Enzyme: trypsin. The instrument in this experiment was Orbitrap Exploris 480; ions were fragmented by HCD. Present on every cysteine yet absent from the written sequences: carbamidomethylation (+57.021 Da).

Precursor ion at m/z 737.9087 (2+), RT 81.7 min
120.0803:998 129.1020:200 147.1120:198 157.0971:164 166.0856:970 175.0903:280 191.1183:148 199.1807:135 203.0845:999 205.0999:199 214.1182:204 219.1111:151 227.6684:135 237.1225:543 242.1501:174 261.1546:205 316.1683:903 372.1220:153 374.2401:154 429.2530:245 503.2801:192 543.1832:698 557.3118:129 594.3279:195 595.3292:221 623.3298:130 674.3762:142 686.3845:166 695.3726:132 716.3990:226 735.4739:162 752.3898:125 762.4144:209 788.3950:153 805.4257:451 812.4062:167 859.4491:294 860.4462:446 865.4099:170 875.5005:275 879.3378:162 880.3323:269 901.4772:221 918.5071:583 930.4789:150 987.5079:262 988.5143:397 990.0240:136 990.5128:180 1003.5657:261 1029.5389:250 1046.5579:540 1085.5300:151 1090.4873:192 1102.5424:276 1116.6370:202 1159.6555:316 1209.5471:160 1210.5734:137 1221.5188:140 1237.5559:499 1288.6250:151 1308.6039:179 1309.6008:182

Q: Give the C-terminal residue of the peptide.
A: K = lysine.

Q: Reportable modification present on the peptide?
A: Yes. Present: carbamylation on K8.

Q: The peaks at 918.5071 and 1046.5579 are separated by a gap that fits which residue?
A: Spacing 128.0508 -> glutamine (Q), residue mass 128.0586.

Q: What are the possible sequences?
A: {"MAILQIMK(+43.01)ELNK": "90%"}

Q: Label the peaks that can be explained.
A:
129.1020: y1-18
147.1120: y1
175.0903: a2
203.0845: b2
261.1546: y2
316.1683: b3
374.2401: y3
429.2530: b4
503.2801: y4
557.3118: b5
674.3762: y5
788.3950: y6-17
805.4257: y6
901.4772: y7-17
918.5071: y7
1029.5389: y8-17
1046.5579: y8
1159.6555: y9

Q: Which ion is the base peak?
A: The ion observed at m/z 203.0845 is b2. It represents the first 2 residues (MA), charge 1+.